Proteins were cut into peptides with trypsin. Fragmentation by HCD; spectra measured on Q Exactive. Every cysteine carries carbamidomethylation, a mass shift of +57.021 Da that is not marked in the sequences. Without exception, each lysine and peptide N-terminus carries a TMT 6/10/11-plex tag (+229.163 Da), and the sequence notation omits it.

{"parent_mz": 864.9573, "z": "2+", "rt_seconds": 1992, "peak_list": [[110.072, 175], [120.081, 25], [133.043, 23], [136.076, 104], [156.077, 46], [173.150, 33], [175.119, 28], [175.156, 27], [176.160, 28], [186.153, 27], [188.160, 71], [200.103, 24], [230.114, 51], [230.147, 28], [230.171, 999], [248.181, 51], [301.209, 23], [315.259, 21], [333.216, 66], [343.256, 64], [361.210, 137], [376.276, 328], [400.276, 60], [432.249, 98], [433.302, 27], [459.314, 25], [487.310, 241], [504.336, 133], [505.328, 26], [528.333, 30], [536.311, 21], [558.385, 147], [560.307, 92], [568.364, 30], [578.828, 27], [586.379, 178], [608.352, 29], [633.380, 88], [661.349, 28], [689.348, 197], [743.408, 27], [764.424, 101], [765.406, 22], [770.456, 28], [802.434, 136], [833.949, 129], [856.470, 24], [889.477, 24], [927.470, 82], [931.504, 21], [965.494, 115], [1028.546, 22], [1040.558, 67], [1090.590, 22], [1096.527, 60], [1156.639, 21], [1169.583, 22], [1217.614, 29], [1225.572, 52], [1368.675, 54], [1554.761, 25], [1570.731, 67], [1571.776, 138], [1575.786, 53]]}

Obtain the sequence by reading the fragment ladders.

The 2+ precursor ion, m/z 864.9573, has neutral mass 1727.900 Da.

Beginning at water plus a proton (19.018), read the y ions from the C-terminus:
y1 376.276: +357.258 = K(+229.16)
y2 504.336: +128.060 = Q
y3 633.380: +129.044 = E
y4 764.424: +131.044 = M
y5 927.470: +163.046 = Y
y6 1040.558: +113.088 = L/I
Step from the final y ion to the whole peptide (MH+): 688.35 = a gap, left open

Reading from the N-terminal end, the b series starts at a proton (1.007):
b1 361.210: +360.203 = M with the terminal +229.16
b2 432.249: +71.039 = A
b3 560.307: +128.058 = Q
b4 689.348: +129.041 = E
b5 802.434: +113.086 = L/I
b6 965.494: +163.060 = Y
b7 1096.527: +131.033 = M
b8 1225.572: +129.045 = E
Delta (MH+ - H2O - last b): 485.32 = a gap that fits K(+229.16) + Q (order open)

The matched peptide is MAQELYMEQK, calculated mass 1727.899 Da. The steps do not tell L from I, so the letters chosen there are not shown by the ladders.

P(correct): 0.99
Identified fragments: 136.08 -> Imm-Y, 200.10 -> AQ internal, 230.17 -> tag ion, 333.22 -> a1, 361.21 -> b1, 376.28 -> y1, 432.25 -> b2, 487.31 -> y2-NH3, 504.34 -> y2, 560.31 -> b3, 633.38 -> y3, 689.35 -> b4, 764.42 -> y4, 802.43 -> b5, 927.47 -> y5, 965.49 -> b6, 1040.56 -> y6, 1096.53 -> b7, 1225.57 -> b8